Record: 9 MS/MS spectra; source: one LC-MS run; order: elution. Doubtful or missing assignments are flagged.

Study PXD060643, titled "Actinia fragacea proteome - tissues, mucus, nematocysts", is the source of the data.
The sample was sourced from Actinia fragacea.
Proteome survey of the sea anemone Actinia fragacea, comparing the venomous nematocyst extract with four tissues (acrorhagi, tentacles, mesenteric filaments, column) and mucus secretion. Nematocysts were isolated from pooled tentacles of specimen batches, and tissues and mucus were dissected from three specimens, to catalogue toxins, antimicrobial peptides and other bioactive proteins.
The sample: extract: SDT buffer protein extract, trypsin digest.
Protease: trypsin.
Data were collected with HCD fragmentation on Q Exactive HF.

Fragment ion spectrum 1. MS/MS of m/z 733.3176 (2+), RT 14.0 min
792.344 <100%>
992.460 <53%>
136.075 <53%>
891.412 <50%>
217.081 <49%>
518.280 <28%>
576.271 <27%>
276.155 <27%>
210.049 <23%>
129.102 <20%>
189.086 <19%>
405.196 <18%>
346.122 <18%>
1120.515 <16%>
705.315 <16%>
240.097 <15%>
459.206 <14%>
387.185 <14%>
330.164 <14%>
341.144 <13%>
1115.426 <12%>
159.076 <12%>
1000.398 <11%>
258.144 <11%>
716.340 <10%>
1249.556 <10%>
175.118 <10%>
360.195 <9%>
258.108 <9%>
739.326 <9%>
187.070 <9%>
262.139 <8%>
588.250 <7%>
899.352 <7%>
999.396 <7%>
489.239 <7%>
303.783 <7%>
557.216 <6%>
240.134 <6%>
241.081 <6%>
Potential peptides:
1. SEEQTVSESENAR	0.90
Fragment ions: y1+ (175.118), a2+ (189.086), b2+ (217.081), int(EQ-H2O) (240.097), int(EQ) (258.108), b3+ (346.122), y3+ (360.195), y4+ (489.239), b5-H2O+ (557.216), y5+ (576.271), y6+ (705.315), y7+ (792.344), y8+ (891.412), y9+ (992.460), y10+ (1120.515), y11+ (1249.556)

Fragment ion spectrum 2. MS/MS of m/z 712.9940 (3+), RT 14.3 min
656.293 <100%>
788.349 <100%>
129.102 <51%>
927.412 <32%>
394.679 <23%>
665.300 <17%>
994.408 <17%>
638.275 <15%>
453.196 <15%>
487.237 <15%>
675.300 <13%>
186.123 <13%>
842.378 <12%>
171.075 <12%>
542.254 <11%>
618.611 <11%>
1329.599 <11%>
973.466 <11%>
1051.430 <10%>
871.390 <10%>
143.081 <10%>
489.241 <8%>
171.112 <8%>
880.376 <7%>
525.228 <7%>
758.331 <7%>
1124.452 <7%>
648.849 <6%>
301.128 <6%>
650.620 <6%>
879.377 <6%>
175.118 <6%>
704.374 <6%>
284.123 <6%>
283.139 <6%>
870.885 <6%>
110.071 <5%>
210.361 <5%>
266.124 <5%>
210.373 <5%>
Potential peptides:
1. LGP(+15.99)P(+15.99)GPAGEP(+15.99)GADGKP(+15.99)GEQGER	0.75
Fragment ions: int(GP(+15.99)-CO) (143.081), int(GP(+15.99)) (171.075), b2+ (171.112), y1+ (175.118), int(GK) (186.123), int(GPAG) (283.139), int(GP(+15.99)P(+15.99)) (284.123), y5-NH3++ (301.128), y7++ (394.679), y9++ (487.237), y4+ (489.241), int(P(+15.99)GPAGE) (525.228), int(P(+15.99)GADGK) (542.254), y19+++ (618.611), y13-H2O++ (656.293), y13++ (665.300), y6+ (675.300), y15++ (758.331), y7+ (788.349), y17++ (842.378), y18++ (870.885), y18++ isotope (871.390), y19++ (927.412), y9+ (973.466), y13+ (1329.599)

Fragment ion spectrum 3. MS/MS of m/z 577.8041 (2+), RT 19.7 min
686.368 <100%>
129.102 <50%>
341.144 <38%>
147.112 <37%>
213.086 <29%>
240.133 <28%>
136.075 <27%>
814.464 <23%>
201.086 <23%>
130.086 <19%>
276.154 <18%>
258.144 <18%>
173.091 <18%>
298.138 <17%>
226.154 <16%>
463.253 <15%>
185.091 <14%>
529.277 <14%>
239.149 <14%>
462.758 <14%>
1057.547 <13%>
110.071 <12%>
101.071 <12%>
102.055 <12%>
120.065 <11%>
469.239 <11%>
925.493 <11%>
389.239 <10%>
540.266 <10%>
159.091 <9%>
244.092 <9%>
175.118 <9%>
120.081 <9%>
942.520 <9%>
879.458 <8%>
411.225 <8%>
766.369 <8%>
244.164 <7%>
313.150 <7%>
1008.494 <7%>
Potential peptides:
1. PDQKPAEIEK	0.99
Fragment ions: imm Q (101.071), imm E (102.055), y1-H2O+ (129.102), y1-NH3+ (130.086), y1+ (147.112), int(AE-CO) (173.091), a2+ (185.091), int(AE) (201.086), b2+ (213.086), int(KP) (226.154), int(DQ) (244.092), y2-H2O+ (258.144), y2+ (276.154), int(PAE) (298.138), a3+ (313.150), b3+ (341.144), y3+ (389.239), int(PAEI) (411.225), y8-H2O++ (462.758), y8-NH3++ (463.253), b4+ (469.239), y9++ (529.277), int(PAEIE) (540.266), y6+ (686.368), b7+ (766.369), y7+ (814.464), b8+ (879.458), y8-NH3+ (925.493), y8+ (942.520), b9+ (1008.494), y9+ (1057.547)

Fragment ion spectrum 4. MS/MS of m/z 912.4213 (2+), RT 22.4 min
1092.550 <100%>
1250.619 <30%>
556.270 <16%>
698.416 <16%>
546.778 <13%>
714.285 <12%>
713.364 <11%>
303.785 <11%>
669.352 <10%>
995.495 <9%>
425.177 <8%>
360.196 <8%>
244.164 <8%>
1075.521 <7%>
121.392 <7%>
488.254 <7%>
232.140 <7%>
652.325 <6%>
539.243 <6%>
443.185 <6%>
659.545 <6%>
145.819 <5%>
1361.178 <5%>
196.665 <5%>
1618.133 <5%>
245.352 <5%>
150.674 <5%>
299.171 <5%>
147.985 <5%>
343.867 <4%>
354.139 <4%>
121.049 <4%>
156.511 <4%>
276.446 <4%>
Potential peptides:
1. GEAGMQGTPGPQGPAGAQGR	0.85
Fragment ions: y2+ (232.140), y3+ (360.196), y5+ (488.254), y12++ (546.778), y8+ (713.364), b8-H2O+ (714.285), y11+ (995.495), y12-NH3+ (1075.521), y12+ (1092.550), y14+ (1250.619)

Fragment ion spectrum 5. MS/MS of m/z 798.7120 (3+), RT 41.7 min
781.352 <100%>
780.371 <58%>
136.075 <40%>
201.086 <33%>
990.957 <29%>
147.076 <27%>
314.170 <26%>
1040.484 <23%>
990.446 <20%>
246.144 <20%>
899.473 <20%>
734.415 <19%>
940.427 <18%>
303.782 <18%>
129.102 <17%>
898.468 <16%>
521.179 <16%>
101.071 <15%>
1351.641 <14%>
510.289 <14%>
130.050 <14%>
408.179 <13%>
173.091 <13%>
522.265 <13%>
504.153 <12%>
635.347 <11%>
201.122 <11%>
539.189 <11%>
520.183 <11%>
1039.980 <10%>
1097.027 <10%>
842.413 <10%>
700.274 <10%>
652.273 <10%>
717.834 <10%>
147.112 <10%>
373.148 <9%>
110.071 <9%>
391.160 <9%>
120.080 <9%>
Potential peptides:
1. EAIVTSEEVGKDYEHVEAMQK selected as M+2	0.90
Fragment ions: imm Q (101.071), imm H (110.071), y1-H2O+ (129.102), imm Y (136.075), y1+ (147.112), a2+ (173.091), b2+ (201.086), b3+ (314.170), y12++ (717.834), y7+ (842.413), y17++ (990.446), y18++ (1039.980), y18++ isotope (1040.484)

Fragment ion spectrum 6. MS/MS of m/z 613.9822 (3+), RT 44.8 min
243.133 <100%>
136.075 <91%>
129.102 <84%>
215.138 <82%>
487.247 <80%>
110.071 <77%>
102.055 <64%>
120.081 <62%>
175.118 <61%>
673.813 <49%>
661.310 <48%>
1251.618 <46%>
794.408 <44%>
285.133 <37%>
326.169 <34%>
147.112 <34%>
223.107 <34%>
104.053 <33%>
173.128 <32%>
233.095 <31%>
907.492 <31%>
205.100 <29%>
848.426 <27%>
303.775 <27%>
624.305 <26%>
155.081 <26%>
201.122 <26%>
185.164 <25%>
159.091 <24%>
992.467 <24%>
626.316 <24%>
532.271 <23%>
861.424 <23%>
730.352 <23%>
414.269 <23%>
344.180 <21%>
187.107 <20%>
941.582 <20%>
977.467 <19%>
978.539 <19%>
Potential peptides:
1. LETMLGDTAIAVHPQDK selected as M+1	0.99
Fragment ions: imm E (102.055), imm M (104.053), imm H (110.071), y1-H2O+ (129.102), y1+ (147.112), int(TM-CO) (205.100), a2+ (215.138), int(TM) (233.095), b2+ (243.133), b3-H2O+ (326.169), b3+ (344.180), y4+ (487.247), y5+ (624.305), y12++ (626.316), y7+ (794.408), y8+ (907.492), y9+ (978.539), y12+ (1251.618)

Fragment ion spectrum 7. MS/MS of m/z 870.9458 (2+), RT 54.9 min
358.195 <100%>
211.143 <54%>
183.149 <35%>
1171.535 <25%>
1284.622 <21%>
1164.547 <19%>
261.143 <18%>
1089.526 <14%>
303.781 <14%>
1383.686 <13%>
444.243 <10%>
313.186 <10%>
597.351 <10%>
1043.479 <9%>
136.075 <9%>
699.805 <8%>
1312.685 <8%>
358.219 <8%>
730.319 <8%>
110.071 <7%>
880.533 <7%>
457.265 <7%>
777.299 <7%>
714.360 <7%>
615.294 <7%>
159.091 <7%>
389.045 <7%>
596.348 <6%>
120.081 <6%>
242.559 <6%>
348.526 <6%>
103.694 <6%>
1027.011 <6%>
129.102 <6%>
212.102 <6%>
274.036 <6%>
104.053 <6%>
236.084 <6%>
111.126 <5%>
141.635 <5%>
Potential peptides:
1. VEEEKDIAEGAIVPLE	0.90
Fragment ions: y2+ (261.143), y3+ (358.195), y4+ (457.265), b5+ (615.294), b6+ (730.319), b9+ (1043.479), b11+ (1171.535), b12+ (1284.622), b13+ (1383.686)

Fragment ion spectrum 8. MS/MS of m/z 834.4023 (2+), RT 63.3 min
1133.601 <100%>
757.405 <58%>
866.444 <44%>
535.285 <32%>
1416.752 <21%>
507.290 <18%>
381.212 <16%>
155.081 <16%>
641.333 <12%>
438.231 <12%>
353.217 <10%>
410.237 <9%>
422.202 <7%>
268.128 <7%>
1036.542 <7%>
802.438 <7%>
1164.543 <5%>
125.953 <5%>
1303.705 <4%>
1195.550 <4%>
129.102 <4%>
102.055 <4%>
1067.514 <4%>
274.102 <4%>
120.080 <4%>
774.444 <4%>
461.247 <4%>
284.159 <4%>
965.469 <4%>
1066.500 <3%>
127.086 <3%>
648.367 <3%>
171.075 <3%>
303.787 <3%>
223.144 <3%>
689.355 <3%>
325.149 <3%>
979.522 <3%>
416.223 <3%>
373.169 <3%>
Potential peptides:
1. VSEGVETFEDIWQK selected as M+1	0.90
Fragment ions: imm E (102.055), imm F (120.080), y1-H2O+ (129.102), b4+ (373.169), y3+ (461.247), y5+ (689.355), y7+ (965.469), y8+ (1066.500), y9+ (1195.550)

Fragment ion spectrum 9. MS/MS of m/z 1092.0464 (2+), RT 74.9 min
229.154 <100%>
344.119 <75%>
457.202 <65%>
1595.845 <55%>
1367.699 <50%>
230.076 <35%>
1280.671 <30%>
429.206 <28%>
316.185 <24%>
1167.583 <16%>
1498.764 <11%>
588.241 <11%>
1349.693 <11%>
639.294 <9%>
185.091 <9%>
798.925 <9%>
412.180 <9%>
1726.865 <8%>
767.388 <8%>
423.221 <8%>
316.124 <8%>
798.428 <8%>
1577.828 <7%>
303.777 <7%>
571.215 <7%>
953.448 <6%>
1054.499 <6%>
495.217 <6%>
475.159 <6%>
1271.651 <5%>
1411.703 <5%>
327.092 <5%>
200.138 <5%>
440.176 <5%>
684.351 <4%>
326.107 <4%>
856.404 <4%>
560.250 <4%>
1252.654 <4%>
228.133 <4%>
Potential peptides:
1. DNNIMPPLDTDKGETLLSPL	0.90
Fragment ions: int(SP) (185.091), int(NI-CO) (200.138), int(NI) (228.133), y2+ (229.154), b2+ (230.076), a3+ (316.124), y3+ (316.185), b3-H2O+ (326.107), b3-NH3+ (327.092), b3+ (344.119), int(PPLD) (423.221), a4+ (429.206), b4-NH3+ (440.176), b4+ (457.202), a5+ (560.250), b5-NH3+ (571.215), b5+ (588.241), int(PPLDTD) (639.294), y15++ (798.428), y15++ isotope (798.925), y15-H2O+ (1577.828), y15+ (1595.845)